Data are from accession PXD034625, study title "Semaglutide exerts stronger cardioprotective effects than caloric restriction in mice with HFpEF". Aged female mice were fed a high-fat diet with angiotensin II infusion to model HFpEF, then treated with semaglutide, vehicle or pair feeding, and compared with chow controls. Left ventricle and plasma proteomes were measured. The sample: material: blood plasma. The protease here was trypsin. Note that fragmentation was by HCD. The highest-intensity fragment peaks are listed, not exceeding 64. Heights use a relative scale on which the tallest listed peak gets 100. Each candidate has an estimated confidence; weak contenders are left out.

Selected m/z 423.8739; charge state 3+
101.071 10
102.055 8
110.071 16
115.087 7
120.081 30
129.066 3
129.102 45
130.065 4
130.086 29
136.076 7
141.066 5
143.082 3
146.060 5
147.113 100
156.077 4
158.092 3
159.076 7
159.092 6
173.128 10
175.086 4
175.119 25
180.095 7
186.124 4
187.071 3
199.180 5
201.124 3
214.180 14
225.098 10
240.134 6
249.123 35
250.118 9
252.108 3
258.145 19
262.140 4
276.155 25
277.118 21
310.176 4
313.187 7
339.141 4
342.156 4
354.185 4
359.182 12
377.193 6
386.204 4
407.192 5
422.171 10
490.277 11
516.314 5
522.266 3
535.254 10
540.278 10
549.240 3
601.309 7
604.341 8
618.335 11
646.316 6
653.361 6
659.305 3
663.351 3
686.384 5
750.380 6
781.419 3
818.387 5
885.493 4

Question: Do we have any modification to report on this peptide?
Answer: Yes. Modification list: carbamidomethylation on C8.

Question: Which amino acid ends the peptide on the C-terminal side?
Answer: Lysine (K)

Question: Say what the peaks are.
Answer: 110.071 imm(H), 129.102 y1-18, 130.086 y1-17, 147.113 y1, 159.092 imm(W), 173.128 a2, 201.124 b2, 262.140 y2, 339.141 SHN internal, 422.171 y3, 535.254 y4, 818.387 y6

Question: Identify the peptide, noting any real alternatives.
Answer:
  ISHNPWIC[+57.0215]DK (high)

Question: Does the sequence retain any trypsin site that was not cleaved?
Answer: No missed sites.